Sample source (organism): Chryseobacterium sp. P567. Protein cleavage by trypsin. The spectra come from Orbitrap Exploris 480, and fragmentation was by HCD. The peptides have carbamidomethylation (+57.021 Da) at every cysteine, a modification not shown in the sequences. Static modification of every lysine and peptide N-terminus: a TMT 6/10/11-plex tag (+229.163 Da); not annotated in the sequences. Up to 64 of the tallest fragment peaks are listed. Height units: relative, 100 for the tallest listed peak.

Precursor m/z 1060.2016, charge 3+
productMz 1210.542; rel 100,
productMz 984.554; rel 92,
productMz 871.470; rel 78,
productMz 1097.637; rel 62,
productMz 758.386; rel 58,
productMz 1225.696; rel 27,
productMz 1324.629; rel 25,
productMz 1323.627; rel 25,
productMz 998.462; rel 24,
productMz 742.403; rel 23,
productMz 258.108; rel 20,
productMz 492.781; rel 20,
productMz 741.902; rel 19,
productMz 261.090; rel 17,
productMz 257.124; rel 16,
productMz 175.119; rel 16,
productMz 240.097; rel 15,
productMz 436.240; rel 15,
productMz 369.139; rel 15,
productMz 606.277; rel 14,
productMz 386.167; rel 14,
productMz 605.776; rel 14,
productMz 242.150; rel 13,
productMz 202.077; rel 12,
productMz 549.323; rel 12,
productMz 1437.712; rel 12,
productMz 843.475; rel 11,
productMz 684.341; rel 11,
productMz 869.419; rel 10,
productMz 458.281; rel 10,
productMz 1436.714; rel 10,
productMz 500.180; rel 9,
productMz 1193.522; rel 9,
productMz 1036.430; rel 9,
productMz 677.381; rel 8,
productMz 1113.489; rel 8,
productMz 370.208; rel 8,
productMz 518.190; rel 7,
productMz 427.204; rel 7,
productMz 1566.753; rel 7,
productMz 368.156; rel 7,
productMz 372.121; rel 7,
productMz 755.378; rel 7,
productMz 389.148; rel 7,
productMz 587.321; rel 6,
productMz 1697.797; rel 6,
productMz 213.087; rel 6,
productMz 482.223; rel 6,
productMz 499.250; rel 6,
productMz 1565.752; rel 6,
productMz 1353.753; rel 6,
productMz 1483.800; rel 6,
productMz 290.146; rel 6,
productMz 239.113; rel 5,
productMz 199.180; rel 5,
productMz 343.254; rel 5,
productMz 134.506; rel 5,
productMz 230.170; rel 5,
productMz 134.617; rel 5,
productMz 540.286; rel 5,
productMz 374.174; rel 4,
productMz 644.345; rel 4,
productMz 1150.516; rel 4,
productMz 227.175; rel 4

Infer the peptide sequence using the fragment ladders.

The uncharged mass of the precursor at m/z 1060.2016 (3+) is 3177.583 Da.

y-ion series, C-terminus onward, starting at 19.018 (water plus a proton):
y1 175.119: +156.101 = R
y2 290.146: +115.027 = D
y3 427.204: +137.058 = H
y4 540.286: +113.082 = L/I
y6 684.341: +144.055 = maybe G + S; order not shown
y7 755.378: +71.037 = A
y8 869.419: +114.041 = N
y9 998.462: +129.043 = E
y10 1113.489: +115.027 = D
y11 1210.542: +97.053 = P
y12 1323.627: +113.085 = L/I
y13 1436.714: +113.087 = L/I
y14 1565.752: +129.038 = E
Remaining mass between the last y ion and MH+: 1612.84 = residues left unassigned

For the b series, read from the N-terminus and start from a proton (1.007):
b1 343.254: +342.247 = L/I with the terminal +229.16
b2 458.281: +115.027 = D
b3 587.321: +129.040 = E
b4 644.345: +57.024 = G
b5 758.386: +114.041 = N
b6 871.470: +113.084 = L/I
b7 984.554: +113.084 = L/I
b8 1097.637: +113.083 = L/I
b9 1225.696: +128.059 = Q
b10 1353.753: +128.057 = Q

Joining the ladders at b 1353.753 and y 1565.752: 260.09 = maybe E + M; order not shown

Combined: LDEGNLLLQQ{260.09}ELLPDENA{144.055}LHDR. These steps give only the mass of each gap. I and L are not distinguished.

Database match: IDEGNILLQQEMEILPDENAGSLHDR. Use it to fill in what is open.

- EM: calculated 260.083, observed 260.09
- GS: calculated 144.053, observed 144.055
Whole peptide: calculated 3177.581 Da, measured 3177.583.

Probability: 99%
Fragment annotation:
y1: 175.119
internal IL-28: 199.180
internal PD: 213.087
internal IL: 227.175
whole tag: 230.170
internal QE-18: 240.097
internal LQ: 242.150
internal QQ: 257.124
internal QE: 258.108
internal EM: 261.090
y2: 290.146
b1: 343.254
internal QQE-18: 368.156
internal LQQ: 370.208
internal MEI: 374.174
internal QQE: 386.167
internal QEM: 389.148
y3: 427.204
b2: 458.281
internal LQQE: 499.250
internal QEME: 518.190
y4: 540.286
b3: 587.321
y11^2+: 605.776
y11^2+ M+1: 606.277
b4: 644.345
y6: 684.341
y7: 755.378
b5: 758.386
a6: 843.475
y8: 869.419
b6: 871.470
b7: 984.554
y9: 998.462
b8: 1097.637
y10: 1113.489
y11-17: 1193.522
y11: 1210.542
b9: 1225.696
y12: 1323.627
y12 M+1: 1324.629
b10: 1353.753
y13: 1436.714
y13 M+1: 1437.712
y14: 1565.752
y14 M+1: 1566.753